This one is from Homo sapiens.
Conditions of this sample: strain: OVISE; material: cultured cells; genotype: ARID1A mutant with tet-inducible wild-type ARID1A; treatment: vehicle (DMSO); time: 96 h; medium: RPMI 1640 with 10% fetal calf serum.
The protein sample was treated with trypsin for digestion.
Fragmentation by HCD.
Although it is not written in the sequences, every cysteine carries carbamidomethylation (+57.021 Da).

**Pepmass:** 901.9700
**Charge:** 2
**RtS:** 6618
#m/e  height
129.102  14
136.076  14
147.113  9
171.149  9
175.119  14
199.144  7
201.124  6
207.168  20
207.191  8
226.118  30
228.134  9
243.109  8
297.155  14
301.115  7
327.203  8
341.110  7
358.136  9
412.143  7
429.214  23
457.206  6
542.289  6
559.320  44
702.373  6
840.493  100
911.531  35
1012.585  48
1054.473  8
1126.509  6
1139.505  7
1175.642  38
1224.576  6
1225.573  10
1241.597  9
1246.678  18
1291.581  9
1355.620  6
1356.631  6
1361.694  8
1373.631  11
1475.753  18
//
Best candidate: VVQNDAYTAPALPSSIR via the M+1 peak
Posterior probability: 0.80
Also possible: VVQN[Deamidated]DAYTAPALPSSIR - 0.05; other - 0.15
Source protein: Polymerase delta-interacting protein 3 (POLDIP3, Q9BY77)
Protein positions: 230-246
Precursor neutral mass: 1801.925 Da (M+1 peak)
Fragment ions for the leading candidate: 136.076 -> imm. Y; 171.149 -> a2; 175.119 -> y1; 199.144 -> b2; 201.124 -> internal-SI; 228.134 -> internal-VQ; 243.109 -> internal-QN; 301.115 -> internal-NDA; 327.203 -> b3; 358.136 -> internal-QND; 457.206 -> internal-VQND; 542.289 -> y5-NH3; 559.320 -> y5; 840.493 -> y8; 911.531 -> y9; 1012.585 -> y10; 1175.642 -> y11; 1246.678 -> y12; 1361.694 -> y13; 1475.753 -> y14